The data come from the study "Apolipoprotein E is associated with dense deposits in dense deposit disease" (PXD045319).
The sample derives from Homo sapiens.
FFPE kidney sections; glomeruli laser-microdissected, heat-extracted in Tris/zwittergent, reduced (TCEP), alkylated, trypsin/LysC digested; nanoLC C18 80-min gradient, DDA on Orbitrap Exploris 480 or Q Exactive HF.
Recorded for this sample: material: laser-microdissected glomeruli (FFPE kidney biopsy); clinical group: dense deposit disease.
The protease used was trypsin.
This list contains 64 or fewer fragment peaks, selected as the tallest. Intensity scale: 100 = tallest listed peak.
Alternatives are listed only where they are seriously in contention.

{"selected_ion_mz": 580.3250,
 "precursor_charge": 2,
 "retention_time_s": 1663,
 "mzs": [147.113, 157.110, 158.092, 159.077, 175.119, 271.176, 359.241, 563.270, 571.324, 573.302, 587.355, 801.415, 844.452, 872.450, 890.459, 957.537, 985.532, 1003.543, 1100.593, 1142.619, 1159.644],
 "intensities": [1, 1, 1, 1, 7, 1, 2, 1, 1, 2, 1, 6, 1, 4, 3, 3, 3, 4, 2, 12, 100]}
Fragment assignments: y1 175.119; y3 359.241; y5 587.355; y8 890.459; y9 1003.543; b5 573.302; b7 801.415; b8 872.450; b9 985.532; y1-H2O 157.110; y1-NH3 158.092; y2-NH3 271.176; a8 844.452; a9 957.537; parent-H2O++ 571.324; parent 1159.644
Proposed sequence: RLSSEVEALR
P(correct): 0.99
Not ruled out: none found
Calculated monoisotopic mass: 1158.6357 Da
Mass error: -0.2 ppm
Taxon: Homo sapiens
Neutral mass: 1158.635 Da